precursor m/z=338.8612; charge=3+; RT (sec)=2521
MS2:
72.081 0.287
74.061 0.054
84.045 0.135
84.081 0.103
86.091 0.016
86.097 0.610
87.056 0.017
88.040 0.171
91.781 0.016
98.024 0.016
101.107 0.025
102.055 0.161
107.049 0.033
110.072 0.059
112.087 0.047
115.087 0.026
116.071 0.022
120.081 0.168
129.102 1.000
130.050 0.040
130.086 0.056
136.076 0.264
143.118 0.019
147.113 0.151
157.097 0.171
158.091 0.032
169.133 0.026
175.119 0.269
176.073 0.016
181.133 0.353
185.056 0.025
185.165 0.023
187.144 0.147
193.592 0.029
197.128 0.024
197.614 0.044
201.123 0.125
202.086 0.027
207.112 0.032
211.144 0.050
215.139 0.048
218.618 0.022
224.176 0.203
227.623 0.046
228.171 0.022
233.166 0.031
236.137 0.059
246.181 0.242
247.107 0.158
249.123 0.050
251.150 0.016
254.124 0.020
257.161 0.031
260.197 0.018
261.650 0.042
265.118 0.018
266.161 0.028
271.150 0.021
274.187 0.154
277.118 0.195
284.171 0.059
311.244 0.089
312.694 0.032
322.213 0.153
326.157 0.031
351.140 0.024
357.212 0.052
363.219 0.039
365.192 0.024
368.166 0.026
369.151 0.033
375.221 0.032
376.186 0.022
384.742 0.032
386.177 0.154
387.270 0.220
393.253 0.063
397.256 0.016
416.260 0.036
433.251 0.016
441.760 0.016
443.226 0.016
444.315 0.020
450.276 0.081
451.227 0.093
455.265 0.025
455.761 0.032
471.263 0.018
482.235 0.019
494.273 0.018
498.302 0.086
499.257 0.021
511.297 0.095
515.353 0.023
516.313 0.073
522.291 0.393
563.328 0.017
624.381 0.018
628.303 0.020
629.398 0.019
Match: DNRIELVR
Match confidence: 0.99
PTMs: none | Calculated monoisotopic mass: 1013.5618 Da | Share of listed intensity explained: 33% | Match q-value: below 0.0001 | Protein: Cell adhesion molecule 2 (Cadm2, Q8BLQ9) | Protein positions: 74-81 | Taxon: Mus musculus | Neutral mass: 1013.562 Da | Order not shown by the fragments: none
Annotation: 86.10 [imm L/I]; 72.08 [imm V]; 175.12 [y1]; 387.27 [y3]; 88.04 [a1]; 102.06 [imm E]; 386.18 [b3]; 274.19 [y2]; 84.05 [imm E-H2O]; 498.30 [y4-H2O]; 450.28 [y7^2+]; 516.31 [y4]; 393.25 [y6^2+]; 112.09 [imm R-NH3]; 369.15 [b3-NH3]; 158.09 [y1-NH3]; 384.74 [y6-NH3^2+]; 257.16 [y2-NH3]; 193.59 [b3^2+]; 368.17 [b3-H2O]; 499.26 [b4]; 628.30 [b5]; 482.24 [b4-NH3]; 629.40 [y5]; 471.26 [a4]; 87.06 [imm N]; 441.76 [y7-NH3^2+]

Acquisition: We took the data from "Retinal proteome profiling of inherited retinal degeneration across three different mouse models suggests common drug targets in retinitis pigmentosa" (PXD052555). The sample was obtained from Mus musculus. The peptides come from proteins digested with trypsin. Instrument used: Q Exactive. Fragmentation used: HCD.